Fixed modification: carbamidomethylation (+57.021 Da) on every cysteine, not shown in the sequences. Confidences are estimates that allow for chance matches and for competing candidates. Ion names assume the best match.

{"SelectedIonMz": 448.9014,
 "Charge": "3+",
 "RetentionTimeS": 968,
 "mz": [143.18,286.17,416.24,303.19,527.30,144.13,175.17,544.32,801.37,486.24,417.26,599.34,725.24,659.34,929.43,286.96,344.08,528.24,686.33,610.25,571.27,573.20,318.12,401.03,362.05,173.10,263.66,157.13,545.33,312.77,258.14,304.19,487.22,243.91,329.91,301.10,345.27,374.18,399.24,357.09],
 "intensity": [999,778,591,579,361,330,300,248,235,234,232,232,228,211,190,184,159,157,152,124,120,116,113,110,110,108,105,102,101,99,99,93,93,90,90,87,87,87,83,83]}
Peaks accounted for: 157.13 [y1-18], 173.10 [a2], 175.17 [y1], 243.91 [b4^2], 286.17 [y2-17], 303.19 [y2], 357.09 [b3], 374.18 [y6^2], 399.24 [y3-17], 416.24 [y3], 417.26 [y3+i], 486.24 [b4], 487.22 [b4+i], 527.30 [y4-17], 528.24 [y4-17+i], 544.32 [y4], 545.33 [y4+i], 573.20 [y9^2], 599.34 [b5], 659.34 [y5], 686.33 [b6], 801.37 [b7], 929.43 [b8]
Sequences that fit: {"AERELSDQIQR": "99%"}
Modified residues: none
Monoisotopic mass: 1343.6793 Da
Explained intensity: 63%
Bond coverage: 9 of 10
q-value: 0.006

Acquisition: Sample from Sus scrofa domesticus. Sample conditions: strain: Duroc; material: seminal plasma extracellular vesicles; method: nano-LC C18, Orbitrap Fusion Lumos, positive mode, data-dependent acquisition. The proteins were cleaved with trypsin. Note that fragmentation was by HCD. Fragment masses are of low resolution, good to about 0.5 m/z.